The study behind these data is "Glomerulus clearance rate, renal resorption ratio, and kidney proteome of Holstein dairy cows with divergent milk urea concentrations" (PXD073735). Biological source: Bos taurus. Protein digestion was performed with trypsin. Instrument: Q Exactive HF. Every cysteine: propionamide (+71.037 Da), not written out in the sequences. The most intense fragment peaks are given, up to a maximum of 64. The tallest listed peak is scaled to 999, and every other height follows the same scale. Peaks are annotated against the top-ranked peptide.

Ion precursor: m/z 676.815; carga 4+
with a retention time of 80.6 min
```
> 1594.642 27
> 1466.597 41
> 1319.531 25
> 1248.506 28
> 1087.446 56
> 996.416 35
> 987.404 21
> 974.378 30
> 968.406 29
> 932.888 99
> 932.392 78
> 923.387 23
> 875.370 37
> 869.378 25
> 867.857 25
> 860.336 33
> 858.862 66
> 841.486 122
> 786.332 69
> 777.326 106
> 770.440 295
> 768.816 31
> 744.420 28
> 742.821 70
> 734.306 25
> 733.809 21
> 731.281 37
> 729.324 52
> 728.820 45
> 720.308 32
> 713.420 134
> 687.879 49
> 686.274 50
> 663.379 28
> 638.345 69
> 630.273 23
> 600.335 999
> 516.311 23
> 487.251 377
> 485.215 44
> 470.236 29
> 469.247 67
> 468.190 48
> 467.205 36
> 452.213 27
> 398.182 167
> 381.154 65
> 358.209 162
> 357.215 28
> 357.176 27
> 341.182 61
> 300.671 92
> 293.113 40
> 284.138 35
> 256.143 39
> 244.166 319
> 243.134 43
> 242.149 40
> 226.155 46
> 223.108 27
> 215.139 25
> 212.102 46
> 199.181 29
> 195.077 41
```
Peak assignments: y2 = 244.166; y3 = 358.209; y4 = 487.251; y5 = 600.335; y5++ = 300.671; y6 = 713.420; y6++ = 357.215; y7 = 770.440; y8 = 841.486; b2 = 212.102; b3 = 398.182; b4 = 485.215; b6 = 731.281; b7 = 860.336; b8 = 974.378; b9 = 1087.446; b11++ = 686.274; b12++ = 742.821; b13++ = 786.332; b14++ = 867.857; b15++ = 932.392; b17++ = 996.416; y2-H2O = 226.155; y3-NH3 = 341.182; y4-H2O = 469.247; b2-NH3 = 195.077; b3-NH3 = 381.154; b4-H2O = 467.205; b4-NH3 = 468.190; b12-H2O++ = 733.809; b12-NH3++ = 734.306; b13-H2O++ = 777.326; b14-H2O++ = 858.862; b15-H2O++ = 923.387; b17-H2O++ = 987.404; int. LE-CO = 215.139; int. AGI = 242.149; int. LE = 243.134; int. PW-CO = 256.143; int. PW = 284.138; int. YE = 293.113; int. ENL = 357.176; b15++ isotope = 932.888
Putative peptide: NPWSMDENLM(+15.99)HISYEAGILENPK
Certainty: 98%
Close rivals: none close
Mods: oxidation on M10; Formula: C118H178N30O39S2; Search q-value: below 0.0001; From protein: Argininosuccinate synthase (ASS1, P14568); Organism: Bos taurus; Observed mass: 2703.231 Da; Stretches of unproven order: N1-P2, M5-D6, M10-H11, P22-K23